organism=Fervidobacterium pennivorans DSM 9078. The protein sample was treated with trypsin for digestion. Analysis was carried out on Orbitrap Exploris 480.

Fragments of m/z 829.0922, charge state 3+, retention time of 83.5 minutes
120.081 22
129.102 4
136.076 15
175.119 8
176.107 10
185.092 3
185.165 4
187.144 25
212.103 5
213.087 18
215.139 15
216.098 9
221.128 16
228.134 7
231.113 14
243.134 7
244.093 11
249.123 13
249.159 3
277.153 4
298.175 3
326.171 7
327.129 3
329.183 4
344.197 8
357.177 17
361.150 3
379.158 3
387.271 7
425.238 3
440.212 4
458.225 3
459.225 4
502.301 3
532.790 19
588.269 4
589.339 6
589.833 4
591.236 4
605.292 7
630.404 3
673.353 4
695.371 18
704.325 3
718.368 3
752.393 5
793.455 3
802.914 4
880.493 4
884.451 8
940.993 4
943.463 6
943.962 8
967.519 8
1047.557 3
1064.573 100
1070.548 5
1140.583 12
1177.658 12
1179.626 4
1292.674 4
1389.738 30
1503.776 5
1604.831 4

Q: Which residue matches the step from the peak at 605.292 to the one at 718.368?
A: Difference 113.076, in line with leucine or isoleucine (L/I) (residue mass 113.084).

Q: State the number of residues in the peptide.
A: Number of residues: 21.

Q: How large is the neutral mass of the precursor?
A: 2484.255 Da, from (m/z − 1.00728) × 3.

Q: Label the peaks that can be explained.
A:
  1064.57 y(9)
  1389.74 y(12)
  187.14 internal TL-CO
  120.08 imm. F
  532.79 y(9)++
  213.09 internal PD
  695.37 y(12)++
  357.18 internal LNE
  221.13 a(2)
  215.14 internal TL
  136.08 imm. Y
  231.11 b(2)-H2O
  249.12 b(2)
  1177.66 y(10)
  244.09 internal NE
  216.10 internal TN
  884.45 y(15)++
  175.12 y(1)
  344.20 b(3)-H2O
  967.52 y(8)
  228.13 internal LN
  326.17 internal PDI
  387.27 y(3)
  605.29 b(5)
  243.13 internal EI
  589.34 y(10)++
  1503.78 y(13)
  212.10 internal NP
  752.39 y(13)++
  588.27 b(5)-NH3
  880.49 y(7)
  802.91 y(14)++
  1292.67 y(11)
  1604.83 y(14)
  459.23 b(4)-NH3
  440.21 internal NPDI
  329.18 internal TLN
  940.99 y(16)++
  277.15 internal IY
  793.46 y(6)
  379.16 internal YTN
  458.23 internal TLNE
  185.09 internal PS
  1047.56 y(9)-NH3
  327.13 internal NPD
  361.15 internal YTN-H2O
  249.16 internal IY-CO
  298.18 internal IPS
  718.37 b(6)
  502.30 y(4)

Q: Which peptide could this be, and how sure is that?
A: FTLNEIYTNPDIPSSYKDVIR
How sure: 99%

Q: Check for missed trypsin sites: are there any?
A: Total missed: 1 (after K17).

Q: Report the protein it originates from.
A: ABC-type dipeptide transport system, periplasmic component (Ferpe_1837, H9UEE5), residues 123 to 143.

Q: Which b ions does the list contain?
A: b2, b5 and b6.

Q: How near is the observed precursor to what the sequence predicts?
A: +0.4 ppm, based on a calculated m/z of 829.0918.